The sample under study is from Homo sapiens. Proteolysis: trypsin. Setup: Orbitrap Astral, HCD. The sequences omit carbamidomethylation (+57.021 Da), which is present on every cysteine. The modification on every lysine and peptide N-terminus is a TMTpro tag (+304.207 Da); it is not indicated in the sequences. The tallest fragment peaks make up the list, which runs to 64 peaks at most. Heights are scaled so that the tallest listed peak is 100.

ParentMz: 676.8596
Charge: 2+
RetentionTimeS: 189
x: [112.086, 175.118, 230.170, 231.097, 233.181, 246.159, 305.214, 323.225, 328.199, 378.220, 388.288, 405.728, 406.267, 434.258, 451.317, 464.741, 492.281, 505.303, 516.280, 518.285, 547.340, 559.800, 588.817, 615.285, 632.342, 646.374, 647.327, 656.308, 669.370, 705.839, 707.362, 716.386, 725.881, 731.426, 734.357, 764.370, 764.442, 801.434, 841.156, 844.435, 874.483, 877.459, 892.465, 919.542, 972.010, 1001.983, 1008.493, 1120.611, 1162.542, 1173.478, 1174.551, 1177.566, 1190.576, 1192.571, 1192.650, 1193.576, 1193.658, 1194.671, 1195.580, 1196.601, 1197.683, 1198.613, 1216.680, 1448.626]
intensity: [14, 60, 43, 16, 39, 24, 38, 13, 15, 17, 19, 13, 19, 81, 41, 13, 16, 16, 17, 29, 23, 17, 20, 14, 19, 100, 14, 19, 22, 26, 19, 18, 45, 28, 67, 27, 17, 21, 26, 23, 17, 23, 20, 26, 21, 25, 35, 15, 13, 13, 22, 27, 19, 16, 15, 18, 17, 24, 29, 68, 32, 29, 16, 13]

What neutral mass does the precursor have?
Computed: 1351.705 Da. Method: (m/z − 1.00728) × 2.

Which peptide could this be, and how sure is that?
{"EASDGIMVAR": "99%"}

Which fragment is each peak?
112.09: imm R-NH3; 175.12: y1; 246.16: y2; 305.21: tag ion; 328.20: y3-NH3; 406.27: a1; 434.26: b1; 505.30: b2; 646.37: y6; 707.36: b4; 764.37: b5; 877.46: b6; 1008.49: b7

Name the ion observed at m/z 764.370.
m/z 764.370, ion b5, the first 5 residues (EASDG), charge 1+.

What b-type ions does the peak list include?
b1, b2, b4, b5, b6 and b7.